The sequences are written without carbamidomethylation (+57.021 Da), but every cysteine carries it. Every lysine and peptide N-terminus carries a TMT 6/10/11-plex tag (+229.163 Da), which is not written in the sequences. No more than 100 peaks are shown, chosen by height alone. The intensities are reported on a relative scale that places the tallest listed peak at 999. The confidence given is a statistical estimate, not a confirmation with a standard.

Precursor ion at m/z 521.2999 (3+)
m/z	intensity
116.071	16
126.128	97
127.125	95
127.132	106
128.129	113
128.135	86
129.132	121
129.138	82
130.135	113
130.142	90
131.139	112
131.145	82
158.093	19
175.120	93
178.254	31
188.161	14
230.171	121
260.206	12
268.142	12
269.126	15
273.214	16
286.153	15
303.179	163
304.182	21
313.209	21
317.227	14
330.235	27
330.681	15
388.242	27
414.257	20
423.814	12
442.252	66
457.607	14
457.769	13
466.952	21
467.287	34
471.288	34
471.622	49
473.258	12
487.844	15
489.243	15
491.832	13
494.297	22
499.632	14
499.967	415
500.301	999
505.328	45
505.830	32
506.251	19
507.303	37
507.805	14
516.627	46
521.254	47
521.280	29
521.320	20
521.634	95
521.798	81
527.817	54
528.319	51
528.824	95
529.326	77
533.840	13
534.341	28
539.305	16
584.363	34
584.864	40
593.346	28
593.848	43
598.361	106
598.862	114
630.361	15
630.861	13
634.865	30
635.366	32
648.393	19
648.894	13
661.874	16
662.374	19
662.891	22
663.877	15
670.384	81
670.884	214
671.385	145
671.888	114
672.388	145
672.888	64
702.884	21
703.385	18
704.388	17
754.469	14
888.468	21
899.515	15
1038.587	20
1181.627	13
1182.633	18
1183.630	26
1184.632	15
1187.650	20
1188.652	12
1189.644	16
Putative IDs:
  M(ox)EPIKGEQR [90%]
Modified residues: oxidation on M1; Matched intensity: 39%; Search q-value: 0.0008; Organism: Desulfitobacterium hafniense; Order taken from the database: P3-K5, G6-E7
Peak assignments: 175.120 [y1], 303.179 [y2], 489.243 [y4], 528.824 [y7(2+)], 593.346 [y8(2+)], 506.251 [b2], 630.361 [b7(2+)], 158.093 [y1-NH3], 286.153 [y2-NH3], 471.288 [y6-H2O(2+)], 442.252 [b2-CH4SO], 539.305 [b3-CH4SO], 499.967 [parent-CH4SO(3+)], 230.171 [tag ion], 126.128 [reporter], 127.125 [reporter], 127.132 [reporter], 128.129 [reporter], 128.135 [reporter], 129.132 [reporter], 129.138 [reporter], 130.135 [reporter], 130.142 [reporter], 131.139 [reporter], 131.145 [reporter], 304.182 [y2 13C], 529.326 [y7(2+) 13C], 630.861 [b7(2+) 13C]

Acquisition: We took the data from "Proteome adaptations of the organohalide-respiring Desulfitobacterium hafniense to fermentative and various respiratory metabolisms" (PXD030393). The sample originates from Desulfitobacterium hafniense DCB-2. The peptides result from digestion with trypsin. Precursors were fragmented using HCD; instrument: Orbitrap Fusion Lumos.